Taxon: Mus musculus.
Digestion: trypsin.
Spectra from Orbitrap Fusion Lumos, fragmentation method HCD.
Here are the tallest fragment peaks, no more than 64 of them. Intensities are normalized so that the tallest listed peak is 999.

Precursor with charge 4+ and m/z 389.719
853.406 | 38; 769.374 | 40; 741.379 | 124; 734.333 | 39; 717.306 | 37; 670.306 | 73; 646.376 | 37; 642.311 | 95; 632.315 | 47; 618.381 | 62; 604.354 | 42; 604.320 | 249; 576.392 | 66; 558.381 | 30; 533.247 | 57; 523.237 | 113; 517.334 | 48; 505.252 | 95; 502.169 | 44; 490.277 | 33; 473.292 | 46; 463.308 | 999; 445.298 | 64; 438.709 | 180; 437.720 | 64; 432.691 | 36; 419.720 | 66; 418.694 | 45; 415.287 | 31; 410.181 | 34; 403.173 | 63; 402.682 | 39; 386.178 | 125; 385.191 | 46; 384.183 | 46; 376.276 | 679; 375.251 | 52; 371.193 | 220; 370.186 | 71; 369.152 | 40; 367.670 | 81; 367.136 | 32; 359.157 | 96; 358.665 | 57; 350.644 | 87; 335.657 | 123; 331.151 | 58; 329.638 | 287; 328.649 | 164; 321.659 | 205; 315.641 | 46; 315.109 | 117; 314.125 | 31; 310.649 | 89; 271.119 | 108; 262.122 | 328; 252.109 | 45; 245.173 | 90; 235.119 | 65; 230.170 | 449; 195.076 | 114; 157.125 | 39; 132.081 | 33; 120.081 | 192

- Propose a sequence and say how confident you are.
  NPHNDRFVLSK(tmt)
Est. probability: 99%
Lower-ranked matches: none

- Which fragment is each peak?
  Imm-F (120.081) | b2-NH3 (195.076) | tag ion (230.170) | b3-H2O (331.151) | b6-H2O++ (358.665) | b6-NH3++ (359.157) | internal HND (367.136) | b6++ (367.670) | y1 (376.276) | internal NDR (386.178) | b7-NH3++ (432.691) | y2-H2O (445.298) | y2 (463.308) | internal HNDR (523.237) | internal NDRF (533.247) | y3-H2O (558.381) | y3 (576.392) | y8++ (604.354) | b6-NH3 (717.306) | b6 (734.333)

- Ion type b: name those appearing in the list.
  b6.

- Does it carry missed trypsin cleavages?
  1; cleavage was missed after R6.